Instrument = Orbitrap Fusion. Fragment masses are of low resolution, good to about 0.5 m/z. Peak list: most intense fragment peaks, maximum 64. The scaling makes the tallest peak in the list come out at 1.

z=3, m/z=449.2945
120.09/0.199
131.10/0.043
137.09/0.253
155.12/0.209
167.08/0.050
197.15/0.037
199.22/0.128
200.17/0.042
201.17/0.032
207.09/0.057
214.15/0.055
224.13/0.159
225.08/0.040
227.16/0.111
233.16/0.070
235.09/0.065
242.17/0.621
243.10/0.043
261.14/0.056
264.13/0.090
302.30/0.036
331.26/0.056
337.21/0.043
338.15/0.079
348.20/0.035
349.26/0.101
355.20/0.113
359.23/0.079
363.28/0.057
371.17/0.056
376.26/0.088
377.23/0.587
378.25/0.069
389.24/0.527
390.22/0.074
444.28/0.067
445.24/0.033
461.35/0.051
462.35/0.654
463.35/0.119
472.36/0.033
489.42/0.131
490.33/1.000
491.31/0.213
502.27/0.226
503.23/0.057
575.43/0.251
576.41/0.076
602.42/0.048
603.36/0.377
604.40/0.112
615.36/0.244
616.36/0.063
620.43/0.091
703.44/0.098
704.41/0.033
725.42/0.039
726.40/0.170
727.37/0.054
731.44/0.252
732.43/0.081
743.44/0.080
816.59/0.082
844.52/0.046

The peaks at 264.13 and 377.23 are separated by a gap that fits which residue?
The gap comes to 113.10. The residue that fits is leucine or isoleucine (L/I), residue mass 113.08.

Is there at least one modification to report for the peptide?
Yes, report a heavy SILAC label on R1 and a heavy SILAC label on K11.

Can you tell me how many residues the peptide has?
11 residues in total.

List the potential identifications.
R[Label:13C(6)15N(4)]PLILQLIFSK[Label:13C(6)15N(2)], near certain, 99%

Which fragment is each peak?
immonium F = 120.09 | y1-H2O+ = 137.09 | y1+ = 155.12 | y2-H2O+ = 224.13 | y2+ = 242.17 | b2+ = 264.13 | b5++ = 302.30 | a3+ = 349.26 | b3-H2O+ = 359.23 | y3-H2O+ = 371.17 | b3+ = 377.23 | b3+ M+1 = 378.25 | y3+ = 389.24 | y3+ M+1 = 390.22 | a4+ = 462.35 | b4-H2O+ = 472.36 | b4+ = 490.33 | b4+ M+1 = 491.31 | y4+ = 502.27 | y4+ M+1 = 503.23 | b5+ = 603.36 | b5+ M+1 = 604.40 | y5+ = 615.36 | y5+ M+1 = 616.36 | y6-H2O+ = 725.42 | y6-NH3+ = 726.40 | y6-NH3+ M+1 = 727.37 | b6+ = 731.44 | b6+ M+1 = 732.43 | y6+ = 743.44 | b7+ = 844.52

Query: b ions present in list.
b2, b3, b4, b5, b6 and b7.